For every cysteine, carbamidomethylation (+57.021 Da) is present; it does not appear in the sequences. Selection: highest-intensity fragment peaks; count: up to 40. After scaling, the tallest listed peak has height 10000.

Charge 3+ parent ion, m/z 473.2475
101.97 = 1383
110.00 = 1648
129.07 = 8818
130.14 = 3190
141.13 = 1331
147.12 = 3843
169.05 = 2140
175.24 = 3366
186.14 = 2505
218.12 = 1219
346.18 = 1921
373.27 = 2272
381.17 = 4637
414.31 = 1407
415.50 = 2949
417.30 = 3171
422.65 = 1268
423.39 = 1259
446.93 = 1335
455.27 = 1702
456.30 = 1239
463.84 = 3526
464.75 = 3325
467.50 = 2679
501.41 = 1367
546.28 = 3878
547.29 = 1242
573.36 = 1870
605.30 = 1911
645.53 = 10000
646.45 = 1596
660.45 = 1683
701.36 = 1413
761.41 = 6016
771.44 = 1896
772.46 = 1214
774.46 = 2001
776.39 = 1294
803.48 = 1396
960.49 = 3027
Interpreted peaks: y1 +K (147.12), y2 +A (218.12), y4 +GA (346.18), y5 +A (417.30), y6 +E (546.28), y8 +EV (774.46), y10 +GE (960.49), y12^2 +GK (573.36), y14^2 +GS (645.53), b2 +KG (186.14), b10^2 (501.41), y1-H2O (129.07), b2-NH3 (169.05), prec-H2O^3 (467.50), y6 iso1 (547.29)
Plausible peptides:
1. KGSGKGEEVEAGAAK: 99%
Modifications: none
Chemical formula: C58H100N18O23
Monoisotopic mass: 1416.7209 Da
Bond coverage: 10 of 14
From protein: Inositol 1,4,5-trisphosphate-gated calcium channel ITPR3 (ITPR3, Q14573)
Observed mass: 1416.721 Da
Order not shown by the fragments: G4-K5, G6-E7, E8-V9, G12-A13

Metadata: Sample source (organism): Homo sapiens. The digesting enzyme was trypsin. Run on Orbitrap Eclipse, fragmented with HCD. Fragment masses are of low resolution, good to about 0.5 m/z.